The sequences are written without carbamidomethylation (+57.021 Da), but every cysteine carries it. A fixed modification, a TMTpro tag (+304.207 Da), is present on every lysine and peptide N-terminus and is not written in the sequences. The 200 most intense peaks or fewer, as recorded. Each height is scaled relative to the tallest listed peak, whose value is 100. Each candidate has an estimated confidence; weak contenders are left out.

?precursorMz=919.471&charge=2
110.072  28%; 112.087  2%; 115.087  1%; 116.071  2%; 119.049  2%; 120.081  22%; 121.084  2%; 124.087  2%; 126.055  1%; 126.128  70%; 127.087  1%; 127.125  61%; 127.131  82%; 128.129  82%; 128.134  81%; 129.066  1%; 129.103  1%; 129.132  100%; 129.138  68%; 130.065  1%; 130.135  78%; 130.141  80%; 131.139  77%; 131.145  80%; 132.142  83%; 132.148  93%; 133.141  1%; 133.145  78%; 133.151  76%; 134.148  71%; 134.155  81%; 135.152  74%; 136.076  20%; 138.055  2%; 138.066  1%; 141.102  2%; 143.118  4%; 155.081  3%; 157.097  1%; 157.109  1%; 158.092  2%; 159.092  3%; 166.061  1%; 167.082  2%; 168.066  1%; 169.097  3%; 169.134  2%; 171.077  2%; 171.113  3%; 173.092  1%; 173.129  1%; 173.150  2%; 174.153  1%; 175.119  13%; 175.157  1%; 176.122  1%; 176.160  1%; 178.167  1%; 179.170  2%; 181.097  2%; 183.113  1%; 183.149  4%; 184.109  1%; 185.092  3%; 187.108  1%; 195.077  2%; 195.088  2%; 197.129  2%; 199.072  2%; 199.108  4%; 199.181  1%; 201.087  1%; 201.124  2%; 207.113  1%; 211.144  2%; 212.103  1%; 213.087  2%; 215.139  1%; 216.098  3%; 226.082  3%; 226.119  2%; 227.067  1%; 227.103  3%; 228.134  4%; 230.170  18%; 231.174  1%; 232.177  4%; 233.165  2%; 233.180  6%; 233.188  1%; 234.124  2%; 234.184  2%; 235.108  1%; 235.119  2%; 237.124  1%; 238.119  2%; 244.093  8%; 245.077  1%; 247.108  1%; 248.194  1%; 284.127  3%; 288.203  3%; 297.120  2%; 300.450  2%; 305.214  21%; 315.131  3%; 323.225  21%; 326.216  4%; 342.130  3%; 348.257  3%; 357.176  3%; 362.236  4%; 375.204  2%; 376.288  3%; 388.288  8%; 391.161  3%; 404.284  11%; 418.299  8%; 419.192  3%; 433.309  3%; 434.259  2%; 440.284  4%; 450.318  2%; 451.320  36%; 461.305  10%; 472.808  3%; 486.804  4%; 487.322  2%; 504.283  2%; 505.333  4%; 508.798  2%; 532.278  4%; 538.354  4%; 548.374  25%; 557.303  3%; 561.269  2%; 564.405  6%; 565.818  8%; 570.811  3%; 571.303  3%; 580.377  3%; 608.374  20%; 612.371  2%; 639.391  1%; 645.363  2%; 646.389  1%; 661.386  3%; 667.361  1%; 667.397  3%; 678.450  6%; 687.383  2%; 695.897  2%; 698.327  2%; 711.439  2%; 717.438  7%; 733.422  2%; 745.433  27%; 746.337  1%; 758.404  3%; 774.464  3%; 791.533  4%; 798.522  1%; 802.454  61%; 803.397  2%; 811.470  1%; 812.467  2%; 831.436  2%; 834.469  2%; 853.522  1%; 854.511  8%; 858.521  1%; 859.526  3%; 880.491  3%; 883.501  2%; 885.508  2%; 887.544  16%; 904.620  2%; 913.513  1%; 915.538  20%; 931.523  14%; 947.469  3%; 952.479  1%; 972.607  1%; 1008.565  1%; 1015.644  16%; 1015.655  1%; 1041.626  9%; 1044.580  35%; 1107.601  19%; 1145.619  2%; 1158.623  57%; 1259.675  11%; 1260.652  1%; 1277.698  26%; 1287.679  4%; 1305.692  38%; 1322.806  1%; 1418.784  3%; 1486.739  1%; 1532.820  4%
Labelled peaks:
362.24: b(1) +G
461.31: b(2) +V
608.37: b(3) +F
745.43: b(4) +H
802.45: b(5) +G
915.54: b(6) +I
1044.58: b(7) +E
1158.62: b(8) +N
1305.69: b(9) +F
1418.78: b(10) +I
1532.82: b(11) +N
831.44: b(12)(2+) +E
570.81: b(8)-H2O(2+)
571.30: b(8)-NH3(2+)
1287.68: b(9)-H2O
758.40: b(11)-NH3(2+)
433.31: a(2)
580.38: a(3)
717.44: a(4)
774.46: a(5)
887.54: a(6)
1277.70: a(9)
143.12: internal-GI-CO
171.11: internal-GI
173.09: internal-EA-CO
195.09: internal-HG
201.09: internal-EA
216.10: internal-EN-CO
226.08: internal-EN-H2O
228.13: internal-IN
244.09: internal-EN
297.12: internal-NEA-H2O
315.13: internal-NEA
357.18: internal-IEN
375.20: internal-NFI
391.16: internal-ENF
110.07: imm. H
120.08: imm. F
305.21: whole tag
126.13: reporter ion
127.13: reporter ion
127.13: reporter ion
128.13: reporter ion
128.13: reporter ion
129.13: reporter ion
129.14: reporter ion
130.14: reporter ion
130.14: reporter ion
131.14: reporter ion
131.15: reporter ion
132.14: reporter ion
132.15: reporter ion
133.14: reporter ion
133.15: reporter ion
133.15: reporter ion
134.15: reporter ion
134.16: reporter ion
135.15: reporter ion
121.08: imm. F iso1
Sequence: GVFHGIENFINEAS
Confidence: very strong
PTMs: only the fixed ones
Calculated mass: 1836.9331 Da
Bonds covered: 12 of 13
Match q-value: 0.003
Order taken from the database: A13-S14

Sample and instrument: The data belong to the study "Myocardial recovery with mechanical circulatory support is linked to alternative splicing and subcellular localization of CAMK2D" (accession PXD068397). Source species: Homo sapiens. Heart tissue reduced/alkylated (TCEP, chloroacetamide), SP3 Lys-C/trypsin digestion, TiO2 then Fe-NTA phosphopeptide enrichment, TMTpro labelling, high-pH reversed-phase fractionation into 12 fractions, nanoLC C18 on Q Exactive HF-X, DDA top15 HCD. Protein cleavage by trypsin. The data come from Q Exactive HF-X. Charge deconvolution was applied to those fragments whose charge was readable.